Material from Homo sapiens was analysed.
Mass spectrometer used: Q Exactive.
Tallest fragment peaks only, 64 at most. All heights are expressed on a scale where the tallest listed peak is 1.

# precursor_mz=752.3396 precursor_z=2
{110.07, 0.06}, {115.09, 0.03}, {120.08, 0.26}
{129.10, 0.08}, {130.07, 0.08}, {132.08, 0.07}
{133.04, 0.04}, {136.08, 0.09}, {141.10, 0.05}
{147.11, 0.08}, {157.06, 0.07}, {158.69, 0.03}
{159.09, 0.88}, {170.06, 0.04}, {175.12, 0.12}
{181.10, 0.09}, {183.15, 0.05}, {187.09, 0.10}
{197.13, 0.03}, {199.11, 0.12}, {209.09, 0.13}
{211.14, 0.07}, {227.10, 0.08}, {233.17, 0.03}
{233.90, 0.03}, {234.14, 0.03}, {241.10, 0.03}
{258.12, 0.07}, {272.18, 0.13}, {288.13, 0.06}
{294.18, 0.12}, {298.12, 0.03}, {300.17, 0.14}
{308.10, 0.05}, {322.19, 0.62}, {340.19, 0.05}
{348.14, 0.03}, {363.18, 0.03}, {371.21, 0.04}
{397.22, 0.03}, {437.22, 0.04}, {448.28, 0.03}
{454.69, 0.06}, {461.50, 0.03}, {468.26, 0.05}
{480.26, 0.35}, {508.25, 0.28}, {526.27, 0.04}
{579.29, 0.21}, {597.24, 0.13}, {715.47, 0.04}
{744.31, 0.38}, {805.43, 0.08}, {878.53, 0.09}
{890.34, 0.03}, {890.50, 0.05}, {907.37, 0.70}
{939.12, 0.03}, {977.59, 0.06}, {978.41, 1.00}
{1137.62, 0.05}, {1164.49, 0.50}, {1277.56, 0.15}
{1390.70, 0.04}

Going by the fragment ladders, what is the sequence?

The 2+ precursor ion, m/z 752.3396, has neutral mass 1502.665 Da.

Stepping through the y ions from the C-terminus, beginning from water plus a proton (19.018):
y1 175.12: +156.10 = R
y2 322.19: +147.07 = F
y3 437.22: +115.03 = D
y4 597.24: +160.02 = C(+57.02)
y5 744.31: +147.07 = F
y6 907.37: +163.06 = Y
y7 978.41: +71.04 = A
y8 1164.49: +186.08 = W
y9 1277.56: +113.07 = L/I
Between the last y ion and the whole peptide (MH+): 226.11 = possibly E + P

b ladder (N-terminus first), start = proton (1.007):
b2 227.10: +226.09 = possibly E + P
b3 340.19: +113.09 = L/I
b4 526.27: +186.08 = W

That gives <226.09>LWAYFC(cam)DFR; these steps do not settle the rest. L stands for leucine or isoleucine, which have the same mass.

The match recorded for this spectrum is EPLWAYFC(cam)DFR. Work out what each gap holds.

226.09: EP, 226.095 by calculation
Calculated mass 1502.665 Da; observed 1502.665 Da.

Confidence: near certain, 99%
Fragment annotation:
immonium F: 120.08
immonium C(cam): 133.04
immonium Y: 136.08
immonium W: 159.09
y1: 175.12
int PL-CO: 183.15
a2: 199.11
b2-H2O: 209.09
int PL: 211.14
b2: 227.10
int WA: 258.12
int LW-CO: 272.18
int LW: 300.17
int FC(cam): 308.10
y2: 322.19
b3: 340.19
int LWA: 371.21
int PLW: 397.22
y3: 437.22
int PLWA: 468.26
b4-H2O: 508.25
b4: 526.27
b5-H2O: 579.29
y4: 597.24
y5: 744.31
y6-NH3: 890.34
y6: 907.37
y7: 978.41
y8: 1164.49
y9: 1277.56